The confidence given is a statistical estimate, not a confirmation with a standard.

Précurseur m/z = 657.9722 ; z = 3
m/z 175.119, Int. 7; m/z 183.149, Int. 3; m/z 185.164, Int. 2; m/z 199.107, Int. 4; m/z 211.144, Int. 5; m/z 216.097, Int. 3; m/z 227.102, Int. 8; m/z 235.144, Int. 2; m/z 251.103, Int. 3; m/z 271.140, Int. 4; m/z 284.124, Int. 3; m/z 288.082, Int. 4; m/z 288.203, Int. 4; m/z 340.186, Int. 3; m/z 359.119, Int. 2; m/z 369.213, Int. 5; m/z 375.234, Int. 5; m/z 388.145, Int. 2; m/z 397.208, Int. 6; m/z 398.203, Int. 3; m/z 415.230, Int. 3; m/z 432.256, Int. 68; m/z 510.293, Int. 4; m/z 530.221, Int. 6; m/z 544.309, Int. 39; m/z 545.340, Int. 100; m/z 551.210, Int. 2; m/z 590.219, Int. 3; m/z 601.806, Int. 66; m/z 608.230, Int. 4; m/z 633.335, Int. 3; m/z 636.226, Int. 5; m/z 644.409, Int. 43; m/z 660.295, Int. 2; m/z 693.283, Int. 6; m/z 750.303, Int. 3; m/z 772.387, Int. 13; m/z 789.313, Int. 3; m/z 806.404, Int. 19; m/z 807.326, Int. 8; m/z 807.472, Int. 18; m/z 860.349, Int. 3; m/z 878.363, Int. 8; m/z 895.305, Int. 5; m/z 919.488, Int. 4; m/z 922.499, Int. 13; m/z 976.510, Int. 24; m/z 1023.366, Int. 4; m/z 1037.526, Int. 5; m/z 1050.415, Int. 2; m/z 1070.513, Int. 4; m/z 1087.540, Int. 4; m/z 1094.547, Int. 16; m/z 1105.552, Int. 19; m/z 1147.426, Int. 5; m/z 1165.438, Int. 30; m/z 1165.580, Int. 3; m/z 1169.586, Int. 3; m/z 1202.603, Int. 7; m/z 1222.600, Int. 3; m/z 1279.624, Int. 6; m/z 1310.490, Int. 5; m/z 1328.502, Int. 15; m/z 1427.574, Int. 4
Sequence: AAQSGDYGGAGDDYVLGSLR
How sure: 0.99
Elemental formula: C83H126N24O32
Theoretical neutral mass: 1970.8970 Da
Cleavages seen: 15 of 19
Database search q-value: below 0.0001
Organism: Homo sapiens
Measured neutral mass: 1970.895 Da
Annotation:
| m/z | ion |
|---|---|
| 175.12 | y1 |
| 288.20 | y2 |
| 375.23 | y3 |
| 432.26 | y4 |
| 545.34 | y5 |
| 644.41 | y6 |
| 807.47 | y7 |
| 922.50 | y8 |
| 1037.53 | y9 |
| 1094.55 | y10 |
| 1165.58 | y11 |
| 1222.60 | y12 |
| 1279.62 | y13 |
| 271.14 | b3 |
| 530.22 | b6 |
| 693.28 | b7 |
| 750.30 | b8 |
| 807.33 | b9 |
| 878.36 | b10 |
| 1050.42 | b12 |
| 1165.44 | b13 |
| 1328.50 | b14 |
| 1427.57 | b15 |
| 415.23 | y4-NH3 |
| 789.31 | b9-H2O |
| 860.35 | b10-H2O |
| 1147.43 | b13-H2O |
| 1310.49 | b14-H2O |
| 216.10 | int. QS |
| 288.08 | int. GDD |
| 359.12 | int. AGDD |
| 388.15 | int. QSGD |
Likely interfering peptide: IPEGLFDPSNVK/2 at m/z 658.35, with b2 211.14, b3 340.19, b4 397.21, b5 510.29, y5 544.31, b7 772.39, y7 806.40, y8 919.49, y9 976.51, b10 1070.51, y10 1105.55, b11 1169.59, y11 1202.60

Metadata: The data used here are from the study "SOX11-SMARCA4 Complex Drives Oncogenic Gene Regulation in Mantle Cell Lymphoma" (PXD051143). Sampled organism(s): Homo sapiens. Proteins were cut into peptides with trypsin. Instrument used: Orbitrap Fusion Lumos. Fragmentation used: HCD.